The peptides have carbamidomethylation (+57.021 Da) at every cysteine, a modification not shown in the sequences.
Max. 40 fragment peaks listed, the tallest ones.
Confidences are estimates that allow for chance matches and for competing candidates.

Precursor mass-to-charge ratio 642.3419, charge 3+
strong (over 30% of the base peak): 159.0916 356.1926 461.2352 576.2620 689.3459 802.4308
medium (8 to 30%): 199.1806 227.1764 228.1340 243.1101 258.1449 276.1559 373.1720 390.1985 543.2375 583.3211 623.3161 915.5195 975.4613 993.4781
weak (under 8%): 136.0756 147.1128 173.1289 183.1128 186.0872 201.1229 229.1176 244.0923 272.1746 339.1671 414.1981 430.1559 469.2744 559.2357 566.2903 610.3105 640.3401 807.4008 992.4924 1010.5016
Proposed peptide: LNQLNGPSWLILDANEK
ID confidence: near certain
Theoretical neutral mass: 1924.0054 Da; Precursor mass error: -0.8 ppm; Bond coverage: 13 of 16; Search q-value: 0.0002; Species: Verticillium dahliae; Order not shown by the fragments: L1-N2, P7-W9
Ions assigned:
y(6)	689.3459
y(7)	802.4308
imm. W	159.0916
y(5)	576.2620
y(4)	461.2352
b(3)	356.1926
y(8)	915.5195
internal-LI-CO	199.1806
y(3)	390.1985
b(2)	228.1340
b(9)-NH3	993.4781
y(2)	276.1559
y(3)-NH3	373.1720
y(2)-H2O	258.1449
b(6)-NH3	623.3161
internal-LI	227.1764
internal-NQ	243.1101
b(5)	583.3211
y(1)	147.1128
b(9)	1010.5016
internal-DANE	430.1559
b(8)-NH3	807.4008
b(6)	640.3401
internal-NE	244.0923
internal-LD	229.1176
b(4)	469.2744
b(9)-H2O	992.4924
b(5)-NH3	566.2903
internal-LDAN	414.1981
b(3)-NH3	339.1671
internal-LD-CO	201.1229
y(5)-NH3	559.2357
internal-AN	186.0872

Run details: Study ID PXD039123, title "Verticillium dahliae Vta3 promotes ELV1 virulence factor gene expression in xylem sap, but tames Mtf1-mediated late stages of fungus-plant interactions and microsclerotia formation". Organism: Verticillium dahliae JR2. Experimental condition: strain: JR2; material: mycelium; medium: potato dextrose medium; time: 5 days growth; extract: GFP-Trap pull-down eluate. Proteins were digested with trypsin. Data acquired on Q Exactive HF. Note that fragments of known charge are reported as if singly charged.